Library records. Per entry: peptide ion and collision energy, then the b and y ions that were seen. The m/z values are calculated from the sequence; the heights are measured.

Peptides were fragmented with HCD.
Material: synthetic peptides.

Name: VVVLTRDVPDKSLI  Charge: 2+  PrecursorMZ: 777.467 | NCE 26
m/z=199.1441, ab=230, ion=b_2; m/z=245.1860, ab=40, ion=y_2; m/z=298.2125, ab=130, ion=b_3; m/z=332.2180, ab=40, ion=y_3
m/z=411.2966, ab=30, ion=b_4; m/z=460.3130, ab=100, ion=y_4; m/z=575.3399, ab=20, ion=y_5; m/z=611.8613, ab=60, ion=b_11^2+
m/z=628.8641, ab=40, ion=y_11^2+; m/z=655.3774, ab=559, ion=b_12^2+; m/z=668.4454, ab=30, ion=b_6; m/z=672.3926, ab=400, ion=y_6
m/z=678.3983, ab=150, ion=y_12^2+; m/z=711.9194, ab=490, ion=b_13^2+; m/z=727.9325, ab=50, ion=y_13^2+; m/z=771.4611, ab=90, ion=y_7
m/z=783.4723, ab=190, ion=b_7; m/z=882.5407, ab=999, ion=b_8; m/z=979.5935, ab=10, ion=b_9; m/z=1042.5891, ab=20, ion=y_9
m/z=1094.6205, ab=170, ion=b_10; m/z=1143.6368, ab=60, ion=y_10; m/z=1222.7155, ab=130, ion=b_11; m/z=1256.7208, ab=50, ion=y_11
m/z=1309.7474, ab=10, ion=b_12; m/z=1355.7893, ab=60, ion=y_12

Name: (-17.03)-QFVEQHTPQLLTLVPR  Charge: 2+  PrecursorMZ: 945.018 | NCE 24
m/z=175.1190, ab=30, ion=y_1; m/z=272.1717, ab=490, ion=y_2; m/z=358.1761, ab=70, ion=b_3; m/z=371.2401, ab=180, ion=y_3
m/z=484.3242, ab=50, ion=y_4; m/z=487.2187, ab=70, ion=b_4; m/z=585.3719, ab=170, ion=y_5; m/z=615.2773, ab=30, ion=b_5
m/z=637.8826, ab=180, ion=y_11^2+; m/z=698.4559, ab=80, ion=y_6; m/z=701.9119, ab=180, ion=y_12^2+; m/z=752.3362, ab=350, ion=b_6
m/z=766.4332, ab=100, ion=y_13^2+; m/z=811.5400, ab=40, ion=y_7; m/z=815.9674, ab=50, ion=y_14^2+; m/z=853.3839, ab=869, ion=b_7
m/z=939.5986, ab=20, ion=y_8; m/z=1036.6514, ab=999, ion=y_9; m/z=1078.4952, ab=20, ion=b_9; m/z=1137.6990, ab=330, ion=y_10
m/z=1191.5793, ab=50, ion=b_10; m/z=1274.7579, ab=140, ion=y_11; m/z=1304.6633, ab=60, ion=b_11; m/z=1402.8165, ab=10, ion=y_12
m/z=1405.7111, ab=10, ion=b_12; m/z=1518.7952, ab=40, ion=b_13; m/z=1617.8635, ab=150, ion=b_14

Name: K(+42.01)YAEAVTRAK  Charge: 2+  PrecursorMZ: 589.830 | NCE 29
m/z=147.1128, ab=30, ion=y_1; m/z=218.1499, ab=30, ion=y_2; m/z=334.1761, ab=330, ion=b_2; m/z=374.2510, ab=50, ion=y_3
m/z=405.2133, ab=240, ion=b_3; m/z=423.2456, ab=20, ion=y_8^2+; m/z=475.2987, ab=150, ion=y_4; m/z=481.2587, ab=40, ion=b_8^2+
m/z=504.7773, ab=40, ion=y_9^2+; m/z=516.7773, ab=40, ion=b_9^2+; m/z=534.2559, ab=80, ion=b_4; m/z=574.3671, ab=180, ion=y_5
m/z=605.2930, ab=40, ion=b_5; m/z=645.4042, ab=300, ion=y_6; m/z=704.3614, ab=20, ion=b_6; m/z=774.4468, ab=310, ion=y_7
m/z=845.4839, ab=999, ion=y_8; m/z=961.5101, ab=30, ion=b_8; m/z=1008.5472, ab=240, ion=y_9; m/z=1032.5472, ab=40, ion=b_9

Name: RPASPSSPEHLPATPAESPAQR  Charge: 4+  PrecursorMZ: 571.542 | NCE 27
m/z=175.1190, ab=44, ion=y_1; m/z=236.1373, ab=318, ion=y_4^2+; m/z=279.6534, ab=165, ion=y_5^2+; m/z=303.1775, ab=33, ion=y_2
m/z=374.2146, ab=88, ion=y_3; m/z=428.2196, ab=823, ion=y_8^2+; m/z=471.2674, ab=790, ion=y_4; m/z=476.9125, ab=66, ion=b_14^3+
m/z=478.7434, ab=33, ion=y_9^2+; m/z=509.2634, ab=22, ion=b_15^3+; m/z=523.7543, ab=296, ion=b_10^2+; m/z=532.9425, ab=22, ion=b_16^3+
m/z=558.2994, ab=593, ion=y_5; m/z=562.7884, ab=121, ion=y_11^2+; m/z=563.2848, ab=121, ion=y_16^3+; m/z=575.9567, ab=33, ion=b_17^3+
m/z=580.2964, ab=724, ion=b_11^2+; m/z=596.3151, ab=22, ion=b_6; m/z=604.9673, ab=44, ion=b_18^3+; m/z=628.8228, ab=44, ion=b_12^2+
m/z=664.3413, ab=505, ion=b_13^2+; m/z=677.3361, ab=22, ion=y_20^3+; m/z=683.3471, ab=55, ion=b_7; m/z=687.3420, ab=538, ion=y_6
m/z=714.8651, ab=999, ion=b_14^2+; m/z=758.3792, ab=263, ion=y_7; m/z=798.9101, ab=373, ion=b_16^2+; m/z=855.4319, ab=230, ion=y_8
m/z=863.4314, ab=209, ion=b_17^2+; m/z=906.9474, ab=55, ion=b_18^2+; m/z=909.4424, ab=33, ion=b_9; m/z=1046.5013, ab=44, ion=b_10
m/z=1159.5854, ab=154, ion=b_11

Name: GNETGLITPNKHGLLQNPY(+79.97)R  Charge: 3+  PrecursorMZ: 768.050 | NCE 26
m/z=172.0717, ab=180, ion=b_2; m/z=301.1143, ab=80, ion=b_3; m/z=402.1619, ab=90, ion=b_4; m/z=515.2014, ab=70, ion=y_3
m/z=572.2675, ab=80, ion=b_6; m/z=629.2443, ab=80, ion=y_4; m/z=660.3387, ab=60, ion=b_13^2+; m/z=716.8808, ab=190, ion=b_14^2+
m/z=757.3029, ab=70, ion=y_5; m/z=758.8746, ab=879, ion=y_12^2+; m/z=773.4229, ab=70, ion=b_15^2+; m/z=809.3985, ab=999, ion=y_13^2+
m/z=837.4521, ab=60, ion=b_16^2+; m/z=865.9406, ab=869, ion=y_14^2+; m/z=870.3870, ab=170, ion=y_6; m/z=894.4736, ab=80, ion=b_17^2+
m/z=922.4825, ab=230, ion=y_15^2+; m/z=950.9933, ab=999, ion=y_16^2+; m/z=1001.5172, ab=599, ion=y_17^2+; m/z=1066.0385, ab=150, ion=y_18^2+

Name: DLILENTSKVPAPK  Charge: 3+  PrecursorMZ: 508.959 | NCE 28
m/z=147.1128, ab=10, ion=y_1; m/z=229.1183, ab=330, ion=b_2; m/z=244.1656, ab=110, ion=y_2; m/z=342.2024, ab=80, ion=b_3
m/z=412.2554, ab=90, ion=y_4; m/z=471.2744, ab=80, ion=y_9^2+; m/z=511.3239, ab=30, ion=y_5; m/z=535.7957, ab=280, ion=y_10^2+
m/z=584.3290, ab=20, ion=b_5; m/z=592.3377, ab=979, ion=y_11^2+; m/z=639.4188, ab=20, ion=y_6; m/z=641.3561, ab=30, ion=b_12^2+
m/z=648.8797, ab=999, ion=y_12^2+; m/z=726.4509, ab=30, ion=y_7; m/z=827.4985, ab=20, ion=y_8; m/z=941.5414, ab=50, ion=y_9
m/z=1070.5841, ab=40, ion=y_10

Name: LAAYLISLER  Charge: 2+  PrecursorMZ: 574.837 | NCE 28
m/z=175.1190, ab=80, ion=y_1; m/z=185.1284, ab=999, ion=b_2; m/z=256.1656, ab=619, ion=b_3; m/z=304.1616, ab=60, ion=y_2
m/z=365.7265, ab=20, ion=y_6^2+; m/z=417.2456, ab=120, ion=y_3; m/z=419.2289, ab=330, ion=b_4; m/z=447.2582, ab=40, ion=y_7^2+
m/z=482.7767, ab=20, ion=y_8^2+; m/z=504.2776, ab=659, ion=y_4; m/z=532.3130, ab=190, ion=b_5; m/z=617.3617, ab=979, ion=y_5
m/z=645.3970, ab=30, ion=b_6; m/z=730.4457, ab=769, ion=y_6; m/z=893.5091, ab=450, ion=y_7; m/z=964.5462, ab=669, ion=y_8
m/z=1035.5834, ab=180, ion=y_9

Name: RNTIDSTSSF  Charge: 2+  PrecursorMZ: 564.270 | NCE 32
m/z=166.0863, ab=999, ion=y_1; m/z=253.1183, ab=559, ion=y_2; m/z=271.1513, ab=24, ion=b_2; m/z=300.6586, ab=36, ion=b_5^2+
m/z=340.1503, ab=36, ion=y_3; m/z=344.1747, ab=36, ion=b_6^2+; m/z=372.1990, ab=107, ion=b_3; m/z=441.1980, ab=24, ion=y_4
m/z=485.2831, ab=214, ion=b_4; m/z=600.3100, ab=809, ion=b_5; m/z=687.3420, ab=285, ion=b_6; m/z=788.3897, ab=369, ion=b_7
m/z=875.4218, ab=464, ion=b_8; m/z=962.4537, ab=404, ion=b_9